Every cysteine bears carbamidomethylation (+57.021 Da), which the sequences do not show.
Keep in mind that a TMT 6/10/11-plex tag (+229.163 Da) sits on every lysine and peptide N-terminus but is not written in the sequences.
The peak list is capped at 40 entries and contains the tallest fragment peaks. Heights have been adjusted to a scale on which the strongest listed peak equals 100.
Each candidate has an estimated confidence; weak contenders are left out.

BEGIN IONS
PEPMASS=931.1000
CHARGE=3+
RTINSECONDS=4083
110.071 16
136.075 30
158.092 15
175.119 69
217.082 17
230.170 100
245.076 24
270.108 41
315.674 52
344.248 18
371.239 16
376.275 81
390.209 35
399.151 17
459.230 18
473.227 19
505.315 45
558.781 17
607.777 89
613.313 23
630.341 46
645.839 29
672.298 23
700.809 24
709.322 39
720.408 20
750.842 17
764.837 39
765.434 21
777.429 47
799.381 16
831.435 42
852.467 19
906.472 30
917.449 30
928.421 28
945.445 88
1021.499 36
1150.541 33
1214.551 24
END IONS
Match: REDEGEPGDEGQLEDEGSQEK
How sure: high
Not ruled out: none in contention
Modified residues: only the fixed ones | Molecular formula: C107[13C]8H181N29[15N]2O49 | Matched intensity: 71% | Cleavages seen: 13 of 20 | From protein: Transcription elongation factor A protein-like 3 (TCEAL3, Q969E4) | Protein positions: 48-68 | Organism: Homo sapiens | Observed mass: 2790.278 Da
Peak assignments: {"y1": 376.275, "y2": 505.315, "y4": 720.408, "y5": 777.429, "y6": 906.472, "y7": 1021.499, "y8": 1150.541, "b3": 630.341, "b3^2+": 315.674, "b6": 945.445, "b6^2+": 473.227, "b9": 1214.551, "b9^2+": 607.777, "b10^2+": 672.298, "b11^2+": 700.809, "b12^2+": 764.837, "b3-17": 613.313, "b5-17": 799.381, "b6-17": 928.421, "a6": 917.449, "int(ED-28)": 217.082, "int(ED)": 245.076, "int(PGD)": 270.108, "int(EPGD)": 399.151, "intact tag": 230.170}

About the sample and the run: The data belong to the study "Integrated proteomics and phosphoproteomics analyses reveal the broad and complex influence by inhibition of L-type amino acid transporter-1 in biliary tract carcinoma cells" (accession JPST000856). Sample from Homo sapiens. Sample conditions: strain: KKU-055; material: biliary tract cancer cells; extract: whole proteome. The digest was prepared with trypsin. Instrument | Q Exactive.